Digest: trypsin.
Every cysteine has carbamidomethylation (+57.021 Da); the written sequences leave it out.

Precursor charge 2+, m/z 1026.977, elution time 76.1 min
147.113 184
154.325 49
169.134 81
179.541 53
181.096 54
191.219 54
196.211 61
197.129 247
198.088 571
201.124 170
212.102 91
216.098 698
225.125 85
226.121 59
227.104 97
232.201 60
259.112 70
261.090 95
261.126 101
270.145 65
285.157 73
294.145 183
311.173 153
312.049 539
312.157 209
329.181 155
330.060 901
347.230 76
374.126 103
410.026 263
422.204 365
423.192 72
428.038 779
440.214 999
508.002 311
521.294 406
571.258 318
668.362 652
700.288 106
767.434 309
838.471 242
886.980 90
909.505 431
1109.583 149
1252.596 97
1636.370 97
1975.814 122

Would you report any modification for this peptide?
Yes, specifically cyclisation to pyroglutamate on the N-terminus.

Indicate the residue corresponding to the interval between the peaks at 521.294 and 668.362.
The difference is 147.068, which corresponds to phenylalanine (F), residue mass 147.068.

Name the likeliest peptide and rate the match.
(pyro)-QISQMEDEAEAAVFSSTVK [99%]

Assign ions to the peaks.
  147.113 y1
  197.129 a2
  198.088 int SQ-H2O
  201.124 int IS
  216.098 int SQ
  225.125 b2
  261.090 int ME
  294.145 b3-H2O
  311.173 int ISQ-H2O
  312.157 b3
  329.181 int ISQ
  347.230 y3
  422.204 b4-H2O
  423.192 b4-NH3
  440.214 b4
  521.294 y5
  571.258 b5
  668.362 y6
  767.434 y7
  838.471 y8
  909.505 y9
  1109.583 y11

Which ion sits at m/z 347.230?
Ion y3 is the peak at m/z 347.230: the last 3 residues (TVK), charge 1+.